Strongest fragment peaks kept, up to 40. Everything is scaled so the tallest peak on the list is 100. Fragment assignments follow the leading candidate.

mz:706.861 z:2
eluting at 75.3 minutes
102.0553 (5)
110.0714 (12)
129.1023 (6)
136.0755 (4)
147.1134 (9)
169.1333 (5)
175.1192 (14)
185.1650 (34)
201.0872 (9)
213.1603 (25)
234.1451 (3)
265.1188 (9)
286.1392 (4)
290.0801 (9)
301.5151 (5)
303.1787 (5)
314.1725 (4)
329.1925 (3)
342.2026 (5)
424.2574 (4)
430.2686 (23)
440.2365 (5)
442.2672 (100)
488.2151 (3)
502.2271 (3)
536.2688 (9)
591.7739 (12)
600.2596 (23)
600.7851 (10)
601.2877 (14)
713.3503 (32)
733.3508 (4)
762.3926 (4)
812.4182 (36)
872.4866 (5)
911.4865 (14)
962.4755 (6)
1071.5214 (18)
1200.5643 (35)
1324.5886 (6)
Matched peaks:
- 175.1192: y(1)
- 303.1787: y(3)
- 440.2365: y(4)
- 600.2596: y(5)
- 713.3503: y(6)
- 812.4182: y(7)
- 911.4865: y(8)
- 1071.5214: y(9)
- 536.2688: y(9)^2
- 1200.5643: y(10)
- 600.7851: y(10)^2
- 213.1603: b(2)
- 342.2026: b(3)
- 502.2271: b(4)
- 591.7739: y(10)-18^2
- 185.1650: a(2)
- 290.0801: int. EC[+57.0215]
- 488.2151: int. VEC[+57.0215]V
- 102.0553: E immonium
- 110.0714: H immonium
- 601.2877: y(10)^2 isotope
Proposed sequence: IVEC[+57.0215]VVLC[+57.0215]HGAR
Confidence: very strong, 99%
Calculated mass: 1411.7064 Da; Source protein: Long-chain-fatty-acid--CoA ligase (ACSL1, A0A8V0XMJ6); Organism: Gallus gallus; Observed mass: 1411.707 Da

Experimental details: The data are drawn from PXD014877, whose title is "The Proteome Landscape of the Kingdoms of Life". Experimental condition: organism: Gallus gallus; fraction: high-pH fraction 7. Cleavage enzyme: trypsin. Spectra from Q Exactive, fragmentation method HCD.